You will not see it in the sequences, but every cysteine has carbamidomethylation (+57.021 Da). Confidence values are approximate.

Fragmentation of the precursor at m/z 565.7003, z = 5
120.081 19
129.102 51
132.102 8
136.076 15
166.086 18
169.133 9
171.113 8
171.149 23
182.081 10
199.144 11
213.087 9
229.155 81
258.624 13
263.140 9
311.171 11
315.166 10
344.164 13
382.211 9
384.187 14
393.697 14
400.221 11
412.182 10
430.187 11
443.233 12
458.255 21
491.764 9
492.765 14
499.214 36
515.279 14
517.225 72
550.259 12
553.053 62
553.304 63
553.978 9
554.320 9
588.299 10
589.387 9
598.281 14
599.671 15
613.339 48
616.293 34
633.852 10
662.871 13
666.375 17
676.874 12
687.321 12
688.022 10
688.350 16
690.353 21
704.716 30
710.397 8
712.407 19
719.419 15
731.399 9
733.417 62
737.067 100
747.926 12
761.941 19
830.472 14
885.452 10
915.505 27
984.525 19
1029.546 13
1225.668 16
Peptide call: KGEDSVPDTVHHVVVPVNPKTDRLW, very high
Modifications: none | Formula: C126H198N36O38 | Theoretical neutral mass: 2823.4668 Da | Mass error: -0.6 ppm | Share of listed intensity explained: 49% | Bond coverage: 14 of 24 | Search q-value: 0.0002 | Protein: ATP-dependent RNA helicase DDX1 (DDX1, Q92499) | Precursor neutral mass: 2823.465 Da
Annotated peaks:
120.081 19 unknown
129.102 51 unknown
132.102 8 unknown
136.076 15 unknown
166.086 18 unknown
169.133 9 unknown
171.113 8 unknown
171.149 23 internal VV-CO
182.081 10 unknown
199.144 11 internal VV
213.087 9 internal PD
229.155 81 unknown
258.624 13 unknown
263.140 9 unknown
311.171 11 internal PVN
315.166 10 b3
344.164 13 unknown
382.211 9 unknown
384.187 14 unknown
393.697 14 unknown
400.221 11 unknown
412.182 10 b4-H2O
430.187 11 unknown
443.233 12 unknown
458.255 21 y7(2+)
491.764 9 unknown
492.765 14 unknown
499.214 36 b5-H2O
515.279 14 y8(2+)
517.225 72 b5
550.259 12 internal PDTVH
553.053 62 unknown
553.304 63 unknown
553.978 9 y14(3+)
554.320 9 unknown
588.299 10 a6
589.387 9 unknown
598.281 14 b6-H2O
599.671 15 y15(3+)
613.339 48 y10(2+)
616.293 34 b6
633.852 10 unknown
662.871 13 y11(2+)
666.375 17 y17(3+)
676.874 12 unknown
687.321 12 internal PDTVHH
688.022 10 unknown
688.350 16 unknown
690.353 21 y5
704.716 30 y18(3+)
710.397 8 unknown
712.407 19 y12(2+)
719.419 15 unknown
731.399 9 unknown
733.417 62 unknown
737.067 100 y19(3+)
747.926 12 unknown
761.941 19 y13(2+)
830.472 14 y14(2+)
885.452 10 unknown
915.505 27 y7
984.525 19 unknown
1029.546 13 y8
1225.668 16 y10

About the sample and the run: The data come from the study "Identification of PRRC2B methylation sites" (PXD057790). Source organism: Homo sapiens. Sample details: strain: HEK 293T; extract: chymotrypsin digest. Proteins were proteolysed with chymotrypsin. The peptide ions were fragmented by HCD; the mass spectrometer was Q Exactive.